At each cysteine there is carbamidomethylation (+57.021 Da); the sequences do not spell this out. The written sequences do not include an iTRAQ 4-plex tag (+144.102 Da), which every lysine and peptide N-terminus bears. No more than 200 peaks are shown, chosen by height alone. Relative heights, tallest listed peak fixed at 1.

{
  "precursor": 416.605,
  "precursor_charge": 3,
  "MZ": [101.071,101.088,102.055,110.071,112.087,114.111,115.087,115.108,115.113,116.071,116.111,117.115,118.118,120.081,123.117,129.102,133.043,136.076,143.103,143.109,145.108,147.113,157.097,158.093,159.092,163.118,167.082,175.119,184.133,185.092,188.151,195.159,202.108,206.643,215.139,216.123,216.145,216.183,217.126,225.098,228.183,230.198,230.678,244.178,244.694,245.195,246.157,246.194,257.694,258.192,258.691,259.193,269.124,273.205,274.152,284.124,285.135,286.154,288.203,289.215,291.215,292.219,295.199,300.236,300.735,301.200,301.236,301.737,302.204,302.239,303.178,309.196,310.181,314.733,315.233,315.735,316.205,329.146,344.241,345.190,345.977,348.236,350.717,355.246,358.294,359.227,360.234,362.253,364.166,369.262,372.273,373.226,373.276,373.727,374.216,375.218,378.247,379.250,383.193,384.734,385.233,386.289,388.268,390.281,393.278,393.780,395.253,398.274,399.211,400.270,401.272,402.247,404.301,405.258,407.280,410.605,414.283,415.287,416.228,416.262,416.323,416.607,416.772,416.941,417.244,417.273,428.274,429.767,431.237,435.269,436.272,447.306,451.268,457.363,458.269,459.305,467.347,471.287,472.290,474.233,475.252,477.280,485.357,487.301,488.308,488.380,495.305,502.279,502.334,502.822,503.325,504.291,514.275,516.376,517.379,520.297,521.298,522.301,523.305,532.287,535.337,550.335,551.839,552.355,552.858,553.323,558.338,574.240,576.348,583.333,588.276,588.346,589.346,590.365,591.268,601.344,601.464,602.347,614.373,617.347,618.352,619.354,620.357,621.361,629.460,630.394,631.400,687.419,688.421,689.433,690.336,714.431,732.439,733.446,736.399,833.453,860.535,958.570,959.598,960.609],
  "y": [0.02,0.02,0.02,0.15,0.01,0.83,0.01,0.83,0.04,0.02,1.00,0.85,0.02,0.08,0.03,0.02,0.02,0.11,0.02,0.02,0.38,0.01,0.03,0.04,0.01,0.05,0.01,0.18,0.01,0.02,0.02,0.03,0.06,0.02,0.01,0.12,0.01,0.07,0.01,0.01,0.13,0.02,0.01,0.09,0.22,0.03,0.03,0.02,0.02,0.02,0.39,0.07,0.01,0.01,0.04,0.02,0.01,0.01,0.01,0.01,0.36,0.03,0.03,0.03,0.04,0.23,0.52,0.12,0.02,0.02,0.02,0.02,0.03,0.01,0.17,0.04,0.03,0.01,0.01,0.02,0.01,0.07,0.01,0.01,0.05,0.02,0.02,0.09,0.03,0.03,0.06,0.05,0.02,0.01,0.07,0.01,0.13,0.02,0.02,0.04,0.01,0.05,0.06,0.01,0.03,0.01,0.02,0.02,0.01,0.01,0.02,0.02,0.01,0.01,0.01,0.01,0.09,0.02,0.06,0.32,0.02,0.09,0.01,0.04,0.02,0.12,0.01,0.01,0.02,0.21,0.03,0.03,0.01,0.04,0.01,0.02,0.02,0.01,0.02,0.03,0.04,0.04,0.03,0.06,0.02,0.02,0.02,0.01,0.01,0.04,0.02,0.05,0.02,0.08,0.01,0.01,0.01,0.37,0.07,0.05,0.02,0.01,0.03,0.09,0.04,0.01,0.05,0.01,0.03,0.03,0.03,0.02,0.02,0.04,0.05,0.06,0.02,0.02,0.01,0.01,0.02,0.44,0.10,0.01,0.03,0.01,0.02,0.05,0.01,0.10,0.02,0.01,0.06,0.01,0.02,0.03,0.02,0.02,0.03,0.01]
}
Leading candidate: VKLPSGSK 99%
Formula: C48[13C]9H102N13[15N]3O14 | Intensity explained: 55% | Backbone bonds with an ion: 7 of 7 | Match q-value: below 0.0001
Explained peaks:
114.111,reporter
115.108,reporter
115.113,reporter
116.111,reporter
117.115,reporter
118.118,reporter isotope
145.108,intact tag
216.183,a1
244.178,b1
258.691,b2++
259.193,b2++ isotope
273.205,y1-H2O
291.215,y1
292.219,y1 isotope
310.181,y5++
315.233,b3++
315.735,b3++ isotope
329.146,int(PSGS)
355.246,b4-NH3++
360.234,y2-H2O
378.247,y2
379.250,y2 isotope
398.274,b5-H2O++
407.280,b5++
410.605,prec-H2O+++
416.607,prec+++
416.941,prec+++ isotope
435.269,y3
436.272,y3 isotope
488.380,a2
502.822,y7++
503.325,y7++ isotope
504.291,y4-H2O
516.376,b2
517.379,b2 isotope
522.301,y4
523.305,y4 isotope
601.344,y5-H2O
601.464,a3
602.347,y5-H2O isotope
619.354,y5
620.357,y5 isotope
621.361,y5 2nd isotope
629.460,b3
714.431,y6-H2O
732.439,y6
733.446,y6 isotope

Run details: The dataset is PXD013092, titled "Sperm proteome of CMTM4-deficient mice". The sample was sourced from Mus musculus. Experimental condition: material: sperm; itraq mix: Cmtm4 knockout and wild type. The peptides result from digestion with trypsin. The measurements were made on Q Exactive.